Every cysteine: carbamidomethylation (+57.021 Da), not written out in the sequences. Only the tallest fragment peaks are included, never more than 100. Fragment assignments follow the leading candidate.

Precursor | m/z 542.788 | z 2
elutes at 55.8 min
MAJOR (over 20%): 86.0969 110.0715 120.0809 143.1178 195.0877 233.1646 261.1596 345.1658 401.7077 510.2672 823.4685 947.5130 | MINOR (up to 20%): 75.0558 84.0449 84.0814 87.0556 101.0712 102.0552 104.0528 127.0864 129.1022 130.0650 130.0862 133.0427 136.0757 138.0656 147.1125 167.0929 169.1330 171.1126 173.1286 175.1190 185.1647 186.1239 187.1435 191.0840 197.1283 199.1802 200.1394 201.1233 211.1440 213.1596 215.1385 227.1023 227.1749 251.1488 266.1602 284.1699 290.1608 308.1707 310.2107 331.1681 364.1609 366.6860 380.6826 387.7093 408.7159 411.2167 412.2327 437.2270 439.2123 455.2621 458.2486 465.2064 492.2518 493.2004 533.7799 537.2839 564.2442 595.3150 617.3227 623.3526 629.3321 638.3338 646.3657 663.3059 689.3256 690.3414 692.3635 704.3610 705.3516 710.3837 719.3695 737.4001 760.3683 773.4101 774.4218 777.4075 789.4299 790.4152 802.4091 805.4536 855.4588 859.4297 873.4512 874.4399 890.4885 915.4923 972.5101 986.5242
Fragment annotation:
- y1, 175.1190
- y5, 646.3657
- y6, 777.4075
- y7, 890.4885
- y8, 947.5130
- b2, 195.0877
- b3, 308.1707
- b4, 439.2123
- b3-18, 290.1608
- a2, 167.0929
- a4, 411.2167
- precursor-18^2, 533.7799
- imm. L/I, 86.0969
- imm. N, 87.0556
- imm. M, 104.0528
- imm. H, 110.0715
- imm. F, 120.0809
Leading candidate: HGLMPFNLR
Reliability: very strong
Modifications: none; Theoretical neutral mass: 1083.5648 Da; Matched intensity: 38%; Backbone bonds with an ion: 5 of 8; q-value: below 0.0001; Observed mass: 1083.561 Da; Residues whose order the peaks leave open: P5-L8
Probable second peptide in the scan: FLLSLPEHK [z=2] - y1 147.1125, b2 261.1596, y2 284.1699, y4 510.2672, y5 623.3526, y6 710.3837, y7 823.4685

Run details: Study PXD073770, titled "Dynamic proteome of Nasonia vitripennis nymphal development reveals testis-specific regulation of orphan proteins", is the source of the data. Species: Nasonia vitripennis. The protein sample was treated with trypsin for digestion. Recorded on Q Exactive HF.